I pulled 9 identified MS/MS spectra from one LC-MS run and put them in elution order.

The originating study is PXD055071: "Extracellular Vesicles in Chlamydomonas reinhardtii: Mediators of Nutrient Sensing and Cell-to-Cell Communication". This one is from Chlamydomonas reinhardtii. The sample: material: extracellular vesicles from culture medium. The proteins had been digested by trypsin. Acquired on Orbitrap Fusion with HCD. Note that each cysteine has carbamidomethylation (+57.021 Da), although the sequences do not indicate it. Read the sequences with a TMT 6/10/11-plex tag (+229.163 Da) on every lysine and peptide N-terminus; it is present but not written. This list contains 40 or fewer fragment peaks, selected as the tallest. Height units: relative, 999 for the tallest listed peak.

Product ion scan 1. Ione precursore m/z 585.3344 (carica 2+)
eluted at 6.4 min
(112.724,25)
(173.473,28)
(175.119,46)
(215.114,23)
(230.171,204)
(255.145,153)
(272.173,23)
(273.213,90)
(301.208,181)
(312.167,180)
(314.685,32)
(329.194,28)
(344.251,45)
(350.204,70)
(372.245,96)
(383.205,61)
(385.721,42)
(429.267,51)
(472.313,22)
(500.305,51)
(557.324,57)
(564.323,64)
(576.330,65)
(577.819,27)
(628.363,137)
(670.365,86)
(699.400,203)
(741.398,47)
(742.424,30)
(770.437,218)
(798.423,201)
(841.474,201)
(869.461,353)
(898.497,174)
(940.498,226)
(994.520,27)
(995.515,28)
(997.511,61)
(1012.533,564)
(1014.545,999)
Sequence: AAGAGAAAAGPR (0.99)
Assigned peaks:
(112.724,25) = ?
(173.473,28) = ?
(175.119,46) = y1
(215.114,23) = ?
(230.171,204) = intact tag
(255.145,153) = y2-NH3
(272.173,23) = y2
(273.213,90) = a1
(301.208,181) = b1
(312.167,180) = y3-NH3
(314.685,32) = ?
(329.194,28) = y3
(344.251,45) = a2
(350.204,70) = ?
(372.245,96) = b2
(383.205,61) = y4-NH3
(385.721,42) = ?
(429.267,51) = b3
(472.313,22) = ?
(500.305,51) = b4
(557.324,57) = b5
(564.323,64) = ?
(576.330,65) = parent-H2O++
(577.819,27) = ?
(628.363,137) = b6
(670.365,86) = y8
(699.400,203) = b7
(741.398,47) = y9
(742.424,30) = ?
(770.437,218) = b8
(798.423,201) = y10
(841.474,201) = b9
(869.461,353) = y11
(898.497,174) = b10
(940.498,226) = ?
(994.520,27) = ?
(995.515,28) = ?
(997.511,61) = ?
(1012.533,564) = ?
(1014.545,999) = ?

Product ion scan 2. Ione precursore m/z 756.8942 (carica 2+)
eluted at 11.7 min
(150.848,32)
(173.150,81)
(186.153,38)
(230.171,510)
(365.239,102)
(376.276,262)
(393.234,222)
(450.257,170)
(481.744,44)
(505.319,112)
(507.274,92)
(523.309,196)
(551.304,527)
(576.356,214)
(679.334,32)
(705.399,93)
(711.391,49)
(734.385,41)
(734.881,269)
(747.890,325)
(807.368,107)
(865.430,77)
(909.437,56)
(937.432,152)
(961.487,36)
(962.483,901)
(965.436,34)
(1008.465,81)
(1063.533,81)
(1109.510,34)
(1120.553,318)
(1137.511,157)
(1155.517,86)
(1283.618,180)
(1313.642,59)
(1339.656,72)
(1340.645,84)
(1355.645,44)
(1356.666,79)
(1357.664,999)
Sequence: YGTPCEAEK (0.99)
Assigned peaks:
(150.848,32) = ?
(173.150,81) = ?
(186.153,38) = ?
(230.171,510) = intact tag
(365.239,102) = a1
(376.276,262) = y1
(393.234,222) = b1
(450.257,170) = b2
(481.744,44) = y6++
(505.319,112) = y2
(507.274,92) = ?
(523.309,196) = a3
(551.304,527) = b3
(576.356,214) = y3
(679.334,32) = ?
(705.399,93) = y4
(711.391,49) = ?
(734.385,41) = ?
(734.881,269) = ?
(747.890,325) = parent-H2O++
(807.368,107) = ?
(865.430,77) = y5
(909.437,56) = a6
(937.432,152) = b6
(961.487,36) = ?
(962.483,901) = y6
(965.436,34) = ?
(1008.465,81) = b7
(1063.533,81) = y7
(1109.510,34) = a8
(1120.553,318) = y8
(1137.511,157) = b8
(1155.517,86) = ?
(1283.618,180) = ?
(1313.642,59) = ?
(1339.656,72) = ?
(1340.645,84) = ?
(1355.645,44) = ?
(1356.666,79) = ?
(1357.664,999) = ?

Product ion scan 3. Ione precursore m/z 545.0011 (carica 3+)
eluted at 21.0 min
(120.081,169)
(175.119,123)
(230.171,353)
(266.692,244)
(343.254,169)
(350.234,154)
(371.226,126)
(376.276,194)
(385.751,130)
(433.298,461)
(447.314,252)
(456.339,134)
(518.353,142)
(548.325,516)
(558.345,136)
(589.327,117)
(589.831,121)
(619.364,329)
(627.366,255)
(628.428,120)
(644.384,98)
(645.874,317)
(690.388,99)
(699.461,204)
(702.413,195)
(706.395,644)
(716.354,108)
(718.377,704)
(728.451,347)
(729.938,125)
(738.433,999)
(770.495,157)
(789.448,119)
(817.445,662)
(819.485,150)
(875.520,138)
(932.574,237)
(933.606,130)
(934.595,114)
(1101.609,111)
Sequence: LIAGSGFPEKR (0.99)
Assigned peaks:
(120.081,169) = F immonium
(175.119,123) = y1
(230.171,353) = intact tag
(266.692,244) = y2++
(343.254,169) = b1
(350.234,154) = ?
(371.226,126) = y4-NH3++
(376.276,194) = ?
(385.751,130) = ?
(433.298,461) = ?
(447.314,252) = ?
(456.339,134) = b2
(518.353,142) = ?
(548.325,516) = ?
(558.345,136) = ?
(589.327,117) = y9++
(589.831,121) = y9++ 13C
(619.364,329) = ?
(627.366,255) = ?
(628.428,120) = ?
(644.384,98) = ?
(645.874,317) = y10++
(690.388,99) = ?
(699.461,204) = ?
(702.413,195) = ?
(706.395,644) = ?
(716.354,108) = ?
(718.377,704) = ?
(728.451,347) = b6
(729.938,125) = b10++
(738.433,999) = ?
(770.495,157) = ?
(789.448,119) = ?
(817.445,662) = ?
(819.485,150) = ?
(875.520,138) = b7
(932.574,237) = ?
(933.606,130) = ?
(934.595,114) = ?
(1101.609,111) = b9
Probably mixed in: AISGCVLSADGK, 3+, precursor 545.98. Ions: y1 376.276, y2 433.298, y3 548.325, b4 558.345, y4 619.364, y5 706.395, b5 718.377, b6 817.445

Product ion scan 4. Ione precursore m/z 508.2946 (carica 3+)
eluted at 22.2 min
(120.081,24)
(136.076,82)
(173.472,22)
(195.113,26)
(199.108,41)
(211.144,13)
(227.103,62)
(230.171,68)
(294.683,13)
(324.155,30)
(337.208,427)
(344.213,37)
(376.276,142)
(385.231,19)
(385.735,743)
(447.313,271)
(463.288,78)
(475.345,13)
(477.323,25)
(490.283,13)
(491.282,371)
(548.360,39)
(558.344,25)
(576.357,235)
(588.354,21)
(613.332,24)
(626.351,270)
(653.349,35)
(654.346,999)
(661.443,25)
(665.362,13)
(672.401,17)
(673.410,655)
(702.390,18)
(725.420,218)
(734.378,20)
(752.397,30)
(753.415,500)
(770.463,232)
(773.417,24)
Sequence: GGFYVPPEAK (0.99)
Assigned peaks:
(120.081,24) = F immonium
(136.076,82) = Y immonium
(173.472,22) = ?
(195.113,26) = int. PP
(199.108,41) = int. PE-CO
(211.144,13) = ?
(227.103,62) = int. PE
(230.171,68) = intact tag
(294.683,13) = ?
(324.155,30) = int. PPE
(337.208,427) = y4++
(344.213,37) = b2
(376.276,142) = y1
(385.231,19) = ?
(385.735,743) = y5++
(447.313,271) = y2
(463.288,78) = a3
(475.345,13) = ?
(477.323,25) = ?
(490.283,13) = ?
(491.282,371) = b3
(548.360,39) = ?
(558.344,25) = y3-H2O
(576.357,235) = y3
(588.354,21) = ?
(613.332,24) = ?
(626.351,270) = a4
(653.349,35) = ?
(654.346,999) = b4
(661.443,25) = ?
(665.362,13) = ?
(672.401,17) = ?
(673.410,655) = y4
(702.390,18) = ?
(725.420,218) = a5
(734.378,20) = ?
(752.397,30) = ?
(753.415,500) = b5
(770.463,232) = y5
(773.417,24) = ?

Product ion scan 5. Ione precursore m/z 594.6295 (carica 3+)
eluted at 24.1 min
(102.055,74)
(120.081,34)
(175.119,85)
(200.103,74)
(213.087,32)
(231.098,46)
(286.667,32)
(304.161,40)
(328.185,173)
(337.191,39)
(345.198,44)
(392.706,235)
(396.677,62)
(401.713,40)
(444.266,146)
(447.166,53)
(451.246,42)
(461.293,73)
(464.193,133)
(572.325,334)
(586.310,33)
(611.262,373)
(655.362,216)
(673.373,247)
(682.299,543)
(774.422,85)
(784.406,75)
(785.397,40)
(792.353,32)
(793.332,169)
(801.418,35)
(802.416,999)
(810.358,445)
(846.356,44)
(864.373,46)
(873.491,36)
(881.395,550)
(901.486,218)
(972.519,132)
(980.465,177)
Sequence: DVQTEVAQAFCER (0.99)
Assigned peaks:
(102.055,74) = E immonium
(120.081,34) = F immonium
(175.119,85) = y1
(200.103,74) = int. AQ
(213.087,32) = int. TE-H2O
(231.098,46) = int. TE
(286.667,32) = ?
(304.161,40) = y2
(328.185,173) = ?
(337.191,39) = ?
(345.198,44) = b1
(392.706,235) = ?
(396.677,62) = y6-H2O++
(401.713,40) = ?
(444.266,146) = b2
(447.166,53) = y3-NH3
(451.246,42) = ?
(461.293,73) = ?
(464.193,133) = y3
(572.325,334) = b3
(586.310,33) = ?
(611.262,373) = y4
(655.362,216) = b4-H2O
(673.373,247) = b4
(682.299,543) = y5
(774.422,85) = a5
(784.406,75) = b5-H2O
(785.397,40) = b5-NH3
(792.353,32) = y6-H2O
(793.332,169) = y6-NH3
(801.418,35) = ?
(802.416,999) = b5
(810.358,445) = y6
(846.356,44) = ?
(864.373,46) = y7-NH3
(873.491,36) = a6
(881.395,550) = y7
(901.486,218) = b6
(972.519,132) = b7
(980.465,177) = y8

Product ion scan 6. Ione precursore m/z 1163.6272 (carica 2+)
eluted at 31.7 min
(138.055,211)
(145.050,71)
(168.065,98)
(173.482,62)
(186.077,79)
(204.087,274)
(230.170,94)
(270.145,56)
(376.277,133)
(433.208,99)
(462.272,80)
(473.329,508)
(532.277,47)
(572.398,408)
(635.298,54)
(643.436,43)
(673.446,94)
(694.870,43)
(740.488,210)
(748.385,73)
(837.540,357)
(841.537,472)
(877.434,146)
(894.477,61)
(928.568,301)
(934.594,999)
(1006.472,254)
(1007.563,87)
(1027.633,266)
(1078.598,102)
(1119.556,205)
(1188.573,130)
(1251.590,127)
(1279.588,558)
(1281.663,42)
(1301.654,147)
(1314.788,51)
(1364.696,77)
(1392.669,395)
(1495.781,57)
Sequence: GCTSLEELCIPPPGLPK (0.99)
Assigned peaks:
(138.055,211) = ?
(145.050,71) = ?
(168.065,98) = ?
(173.482,62) = ?
(186.077,79) = ?
(204.087,274) = ?
(230.170,94) = intact tag
(270.145,56) = ?
(376.277,133) = y1
(433.208,99) = ?
(462.272,80) = int. PPPGL
(473.329,508) = y2
(532.277,47) = ?
(572.398,408) = ?
(635.298,54) = b4
(643.436,43) = y4
(673.446,94) = ?
(694.870,43) = ?
(740.488,210) = y5
(748.385,73) = b5
(837.540,357) = y6
(841.537,472) = ?
(877.434,146) = b6
(894.477,61) = ?
(928.568,301) = ?
(934.594,999) = y7
(1006.472,254) = b7
(1007.563,87) = ?
(1027.633,266) = ?
(1078.598,102) = ?
(1119.556,205) = b8
(1188.573,130) = ?
(1251.590,127) = a9
(1279.588,558) = b9
(1281.663,42) = ?
(1301.654,147) = ?
(1314.788,51) = ?
(1364.696,77) = ?
(1392.669,395) = b10
(1495.781,57) = ?

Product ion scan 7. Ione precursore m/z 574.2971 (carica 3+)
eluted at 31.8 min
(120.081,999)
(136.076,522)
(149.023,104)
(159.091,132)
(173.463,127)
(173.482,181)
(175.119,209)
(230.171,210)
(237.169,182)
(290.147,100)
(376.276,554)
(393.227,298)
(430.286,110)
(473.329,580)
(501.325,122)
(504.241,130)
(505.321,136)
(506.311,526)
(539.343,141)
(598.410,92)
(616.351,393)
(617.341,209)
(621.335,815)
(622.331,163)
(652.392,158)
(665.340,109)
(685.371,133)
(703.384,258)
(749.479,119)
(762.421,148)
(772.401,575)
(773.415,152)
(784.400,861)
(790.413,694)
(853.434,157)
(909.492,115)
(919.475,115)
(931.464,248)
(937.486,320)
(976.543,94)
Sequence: LSADSSFYDIAFR (0.99)
Assigned peaks:
(120.081,999) = F immonium
(136.076,522) = Y immonium
(149.023,104) = ?
(159.091,132) = ?
(173.463,127) = ?
(173.482,181) = ?
(175.119,209) = y1
(230.171,210) = intact tag
(237.169,182) = ?
(290.147,100) = ?
(376.276,554) = ?
(393.227,298) = y3
(430.286,110) = b2
(473.329,580) = a3
(501.325,122) = b3
(504.241,130) = ?
(505.321,136) = ?
(506.311,526) = y4
(539.343,141) = ?
(598.410,92) = ?
(616.351,393) = b4
(617.341,209) = ?
(621.335,815) = y5
(622.331,163) = ?
(652.392,158) = ?
(665.340,109) = ?
(685.371,133) = b5-H2O
(703.384,258) = b5
(749.479,119) = ?
(762.421,148) = a6
(772.401,575) = b6-H2O
(773.415,152) = ?
(784.400,861) = y6
(790.413,694) = b6
(853.434,157) = ?
(909.492,115) = a7
(919.475,115) = b7-H2O
(931.464,248) = y7
(937.486,320) = b7
(976.543,94) = ?

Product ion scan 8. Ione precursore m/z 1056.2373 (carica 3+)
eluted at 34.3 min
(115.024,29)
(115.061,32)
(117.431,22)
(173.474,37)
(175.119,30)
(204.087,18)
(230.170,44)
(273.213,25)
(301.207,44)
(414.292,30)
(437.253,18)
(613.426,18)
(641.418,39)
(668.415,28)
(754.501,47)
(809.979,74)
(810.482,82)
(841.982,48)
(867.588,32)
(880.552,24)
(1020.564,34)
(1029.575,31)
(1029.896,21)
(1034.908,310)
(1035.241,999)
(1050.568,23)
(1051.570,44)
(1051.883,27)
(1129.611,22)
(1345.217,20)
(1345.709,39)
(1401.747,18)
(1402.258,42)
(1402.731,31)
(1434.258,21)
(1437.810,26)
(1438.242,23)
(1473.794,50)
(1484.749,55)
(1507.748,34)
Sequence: ALGGILITM[Oxidation]QRPADAGLNYGPFVEYVR (0.90)
Assigned peaks:
(115.024,29) = ?
(115.061,32) = ?
(117.431,22) = ?
(173.474,37) = ?
(175.119,30) = y1
(204.087,18) = ?
(230.170,44) = intact tag
(273.213,25) = a1
(301.207,44) = b1
(414.292,30) = b2
(437.253,18) = y3
(613.426,18) = a5
(641.418,39) = b5
(668.415,28) = ?
(754.501,47) = b6
(809.979,74) = ?
(810.482,82) = ?
(841.982,48) = b14++
(867.588,32) = b7
(880.552,24) = ?
(1020.564,34) = ?
(1029.575,31) = ?
(1029.896,21) = ?
(1034.908,310) = parent-CH4SO+++
(1035.241,999) = parent-CH4SO+++ 13C
(1050.568,23) = parent-NH3+++
(1051.570,44) = ?
(1051.883,27) = ?
(1129.611,22) = b20++
(1345.217,20) = ?
(1345.709,39) = ?
(1401.747,18) = ?
(1402.258,42) = ?
(1402.731,31) = ?
(1434.258,21) = ?
(1437.810,26) = ?
(1438.242,23) = b25-H2O++
(1473.794,50) = ?
(1484.749,55) = y13
(1507.748,34) = ?

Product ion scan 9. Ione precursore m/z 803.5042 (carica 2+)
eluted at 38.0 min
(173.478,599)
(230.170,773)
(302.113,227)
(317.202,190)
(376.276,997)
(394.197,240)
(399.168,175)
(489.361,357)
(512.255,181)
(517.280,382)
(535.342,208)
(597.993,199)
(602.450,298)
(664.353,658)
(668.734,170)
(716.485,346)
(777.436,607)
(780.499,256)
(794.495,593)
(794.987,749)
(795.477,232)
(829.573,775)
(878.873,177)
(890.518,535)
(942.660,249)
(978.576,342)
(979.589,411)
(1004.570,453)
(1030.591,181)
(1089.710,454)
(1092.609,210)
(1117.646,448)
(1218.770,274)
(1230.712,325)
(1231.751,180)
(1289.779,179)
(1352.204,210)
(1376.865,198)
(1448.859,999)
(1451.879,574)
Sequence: SAEFILNLLK (0.99)
Assigned peaks:
(173.478,599) = ?
(230.170,773) = intact tag
(302.113,227) = ?
(317.202,190) = b1
(376.276,997) = y1
(394.197,240) = ?
(399.168,175) = ?
(489.361,357) = y2
(512.255,181) = ?
(517.280,382) = b3
(535.342,208) = ?
(597.993,199) = ?
(602.450,298) = y3
(664.353,658) = b4
(668.734,170) = ?
(716.485,346) = y4
(777.436,607) = b5
(780.499,256) = ?
(794.495,593) = parent-H2O++
(794.987,749) = parent-NH3++
(795.477,232) = ?
(829.573,775) = y5
(878.873,177) = ?
(890.518,535) = b6
(942.660,249) = y6
(978.576,342) = ?
(979.589,411) = ?
(1004.570,453) = b7
(1030.591,181) = ?
(1089.710,454) = y7
(1092.609,210) = ?
(1117.646,448) = b8
(1218.770,274) = y8
(1230.712,325) = b9
(1231.751,180) = ?
(1289.779,179) = y9
(1352.204,210) = ?
(1376.865,198) = ?
(1448.859,999) = ?
(1451.879,574) = ?